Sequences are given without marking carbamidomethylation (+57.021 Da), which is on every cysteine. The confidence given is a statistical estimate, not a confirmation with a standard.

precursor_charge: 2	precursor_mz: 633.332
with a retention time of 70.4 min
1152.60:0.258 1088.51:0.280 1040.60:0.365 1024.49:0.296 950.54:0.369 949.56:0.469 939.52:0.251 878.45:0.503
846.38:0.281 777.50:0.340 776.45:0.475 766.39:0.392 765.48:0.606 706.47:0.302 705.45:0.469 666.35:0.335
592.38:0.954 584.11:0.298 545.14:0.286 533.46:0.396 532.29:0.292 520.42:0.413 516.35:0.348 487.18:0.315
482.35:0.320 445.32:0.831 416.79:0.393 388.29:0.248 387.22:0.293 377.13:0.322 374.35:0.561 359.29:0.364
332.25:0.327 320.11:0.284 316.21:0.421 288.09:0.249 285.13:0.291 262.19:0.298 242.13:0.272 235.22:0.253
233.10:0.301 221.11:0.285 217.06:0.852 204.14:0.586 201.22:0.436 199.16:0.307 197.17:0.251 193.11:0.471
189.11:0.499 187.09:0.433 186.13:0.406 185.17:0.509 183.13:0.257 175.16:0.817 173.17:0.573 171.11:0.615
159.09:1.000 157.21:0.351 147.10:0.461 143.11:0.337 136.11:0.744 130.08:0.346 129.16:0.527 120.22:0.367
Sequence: IGGDM[Oxidation]ALFAGLGK
Est. probability: 99%
Modifications: oxidation on M5
Calculated mass: 1264.6486 Da
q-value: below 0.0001
Order not fixed by the main ion series: G3-M5
Identified fragments: 120.22: imm(F), 129.16: y1-H2O, 143.11: a2, 147.10: y1, 171.11: b2, 204.14: y2, 374.35: y4, 445.32: y5, 592.38: y6, 705.45: y7, 776.45: y8, 949.56: b10, 1152.60: y12

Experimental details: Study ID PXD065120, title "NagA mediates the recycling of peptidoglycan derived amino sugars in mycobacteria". Species: Mycolicibacterium smegmatis. Sample details: material: whole cells; medium: Middlebrook 7H9; time: mid-exponential phase (OD600 0.8); genotype: wild type. The digesting enzyme was trypsin. Spectrometer: Orbitrap Fusion. Fragment masses are of low resolution, good to about 0.5 m/z.